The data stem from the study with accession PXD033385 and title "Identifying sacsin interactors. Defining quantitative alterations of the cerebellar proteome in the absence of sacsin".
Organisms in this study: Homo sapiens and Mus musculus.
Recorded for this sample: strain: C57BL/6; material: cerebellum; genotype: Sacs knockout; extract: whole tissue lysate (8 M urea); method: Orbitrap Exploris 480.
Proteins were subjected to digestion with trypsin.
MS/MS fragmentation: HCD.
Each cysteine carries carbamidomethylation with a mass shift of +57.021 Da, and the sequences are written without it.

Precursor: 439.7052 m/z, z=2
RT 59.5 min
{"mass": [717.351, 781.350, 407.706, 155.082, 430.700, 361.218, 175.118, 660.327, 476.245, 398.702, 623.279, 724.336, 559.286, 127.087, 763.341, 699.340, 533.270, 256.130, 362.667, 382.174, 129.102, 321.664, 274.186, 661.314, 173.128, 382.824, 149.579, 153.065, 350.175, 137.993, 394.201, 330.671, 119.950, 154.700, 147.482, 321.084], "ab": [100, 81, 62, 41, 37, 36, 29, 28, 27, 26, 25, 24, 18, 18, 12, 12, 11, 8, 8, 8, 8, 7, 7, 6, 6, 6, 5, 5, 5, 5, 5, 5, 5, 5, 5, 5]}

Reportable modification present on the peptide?
Yes, this peptide carries oxidation on M4.

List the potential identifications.
PGTM[Oxidation]DSVR, 99%

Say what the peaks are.
175.118  y1
274.186  y2
361.218  y3
476.245  y4
623.279  y5
362.667  y6++
781.350  y7
155.082  b2
256.130  b3
559.286  y5-CH4SO
660.327  y6-CH4SO
717.351  y7-CH4SO
763.341  y7-H2O
382.174  y7-H2O++
127.087  a2
407.706  precursor-CH4SO++
430.700  precursor-H2O++